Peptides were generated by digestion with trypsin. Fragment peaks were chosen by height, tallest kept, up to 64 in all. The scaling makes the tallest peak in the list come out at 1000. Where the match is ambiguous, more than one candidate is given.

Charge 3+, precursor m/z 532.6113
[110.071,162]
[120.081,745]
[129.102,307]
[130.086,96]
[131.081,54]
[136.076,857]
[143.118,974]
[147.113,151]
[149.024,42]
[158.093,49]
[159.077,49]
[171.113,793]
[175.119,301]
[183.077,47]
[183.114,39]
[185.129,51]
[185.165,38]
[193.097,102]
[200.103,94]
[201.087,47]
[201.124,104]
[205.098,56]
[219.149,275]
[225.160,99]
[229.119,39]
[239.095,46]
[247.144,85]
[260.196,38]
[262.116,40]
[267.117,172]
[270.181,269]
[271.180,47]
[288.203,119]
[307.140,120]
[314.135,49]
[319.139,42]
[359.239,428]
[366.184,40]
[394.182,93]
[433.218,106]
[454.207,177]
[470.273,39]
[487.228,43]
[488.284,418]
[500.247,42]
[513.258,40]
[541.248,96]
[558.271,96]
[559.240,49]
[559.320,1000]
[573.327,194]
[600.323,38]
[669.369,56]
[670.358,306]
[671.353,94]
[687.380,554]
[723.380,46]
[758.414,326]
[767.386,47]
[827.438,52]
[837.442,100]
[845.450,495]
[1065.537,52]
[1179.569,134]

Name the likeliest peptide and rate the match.
AVVFGGGYSAQAEALR
ID confidence: very high, 99%

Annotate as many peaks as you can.
* 120.081 = imm. F
* 131.081 = internal-SA-CO
* 136.076 = imm. Y
* 143.118 = a2
* 158.093 = y1-NH3
* 159.077 = internal-SA
* 171.113 = b2
* 175.119 = y1
* 183.077 = internal-AE-H2O
* 185.129 = internal-AL
* 200.103 = internal-AQ
* 201.087 = internal-AE
* 205.098 = internal-FG
* 219.149 = internal-VF-CO
* 247.144 = internal-VF
* 262.116 = internal-FGG
* 270.181 = b3
* 271.180 = y2-NH3
* 288.203 = y2
* 319.139 = internal-FGGG
* 359.239 = y3
* 470.273 = y4-H2O
* 488.284 = y4
* 559.320 = y5
* 669.369 = y6-H2O
* 670.358 = y6-NH3
* 687.380 = y6
* 758.414 = y7
* 827.438 = y8-H2O
* 845.450 = y8
* 1065.537 = y10
* 1179.569 = y12

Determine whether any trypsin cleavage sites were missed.
No missed cleavages.

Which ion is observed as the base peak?
Ion: y5. m/z: 559.320. Corresponds to the last 5 residues (AEALR), charge 1+.